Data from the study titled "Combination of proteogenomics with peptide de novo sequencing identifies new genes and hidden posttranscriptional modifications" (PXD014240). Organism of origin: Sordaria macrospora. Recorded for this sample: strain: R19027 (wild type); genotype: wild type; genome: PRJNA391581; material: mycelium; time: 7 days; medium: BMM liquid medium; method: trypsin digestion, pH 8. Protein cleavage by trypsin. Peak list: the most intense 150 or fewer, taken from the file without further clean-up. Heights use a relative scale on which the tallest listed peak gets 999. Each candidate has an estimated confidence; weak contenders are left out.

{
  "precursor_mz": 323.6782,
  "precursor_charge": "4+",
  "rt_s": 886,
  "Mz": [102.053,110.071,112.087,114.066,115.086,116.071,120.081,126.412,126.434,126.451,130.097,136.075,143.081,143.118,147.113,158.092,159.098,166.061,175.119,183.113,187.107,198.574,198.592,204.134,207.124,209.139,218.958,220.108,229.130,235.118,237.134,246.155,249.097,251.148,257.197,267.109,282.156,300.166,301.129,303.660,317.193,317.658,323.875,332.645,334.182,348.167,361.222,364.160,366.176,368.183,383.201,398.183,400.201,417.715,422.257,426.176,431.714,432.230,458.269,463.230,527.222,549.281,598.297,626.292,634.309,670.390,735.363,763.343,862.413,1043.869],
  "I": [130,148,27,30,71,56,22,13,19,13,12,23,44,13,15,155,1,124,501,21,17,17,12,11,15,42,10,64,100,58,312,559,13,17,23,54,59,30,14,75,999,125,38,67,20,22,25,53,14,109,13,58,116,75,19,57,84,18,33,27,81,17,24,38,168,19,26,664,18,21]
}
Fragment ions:
* 175.119 = y1 +R
* 246.155 = y2 +A
* 317.193 = y3 +A
* 159.098 = y3++
* 237.134 = b2 +VH
* 400.201 = b3 +Y
* 634.309 = b5 +PH
* 317.658 = b5++
* 862.413 = b7 +EV
* 431.714 = b7++
* 158.092 = y1-NH3
* 229.130 = y2-NH3
* 300.166 = y3-NH3
* 209.139 = a2
* 115.086 = int(AA-CO)
* 143.081 = int(AA)
* 207.124 = int(PH-CO)
* 235.118 = int(PH)
* 249.097 = int(HE-H2O)
* 267.109 = int(HE)
* 301.129 = int(HY)
* 348.167 = int(HEV-H2O)
* 364.160 = int(PHE)
* 366.176 = int(HEV)
* 398.183 = int(HYP)
* 463.230 = int(PHEV)
* 527.222 = int(YPHE)
* 110.071 = imm(H)
* 112.087 = imm(R-NH3)
* 136.075 = imm(Y)
Best candidate: VHYPHEVIAAR, 99%
Modifications: none; Precursor mass error: +0.3 ppm; Cleavages seen: 7 of 10; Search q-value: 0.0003; Protein match: glutamine--fructose-6-phosphate transaminase (isomerizing) (SMACR_00314, A0A8S9A5X9); Position in protein: 182-192; Organism: Sordaria macrospora; Cleavage: one end was not made by the enzyme